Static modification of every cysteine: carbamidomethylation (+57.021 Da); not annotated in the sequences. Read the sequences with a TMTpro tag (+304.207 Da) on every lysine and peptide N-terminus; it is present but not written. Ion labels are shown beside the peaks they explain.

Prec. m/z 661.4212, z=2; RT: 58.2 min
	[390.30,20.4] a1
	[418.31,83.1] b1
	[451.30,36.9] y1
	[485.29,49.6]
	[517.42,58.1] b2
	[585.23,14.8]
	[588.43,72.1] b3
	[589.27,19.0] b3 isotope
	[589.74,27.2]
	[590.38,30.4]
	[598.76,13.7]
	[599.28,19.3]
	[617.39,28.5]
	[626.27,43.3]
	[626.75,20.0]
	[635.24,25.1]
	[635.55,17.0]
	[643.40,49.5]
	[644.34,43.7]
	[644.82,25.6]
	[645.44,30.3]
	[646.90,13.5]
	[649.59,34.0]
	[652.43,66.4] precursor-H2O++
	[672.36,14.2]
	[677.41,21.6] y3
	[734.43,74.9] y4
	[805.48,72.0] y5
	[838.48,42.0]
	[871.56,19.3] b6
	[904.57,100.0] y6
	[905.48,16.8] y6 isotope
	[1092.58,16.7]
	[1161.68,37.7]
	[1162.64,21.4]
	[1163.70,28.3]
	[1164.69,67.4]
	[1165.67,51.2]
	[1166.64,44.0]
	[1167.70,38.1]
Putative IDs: {"IVAGPEK": "99%"}
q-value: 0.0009
Protein match: Cytochrome bc1 complex Rieske iron-sulfur subunit (KY5_1883c, A0A291Q583)
Protein positions: 134-140
Protein's organism: Streptomyces formicae
Observed mass: 1320.828 Da
Order taken from the database: P5-E6

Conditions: Taxonomy: Streptomyces formicae. Conditions of this sample: material: whole-cell biomass; medium: SFM agar; time: 5 days growth. Enzyme: trypsin. How were the spectra acquired? On Orbitrap Eclipse, using CID. MS2 resolution: low (0.5 m/z tolerance).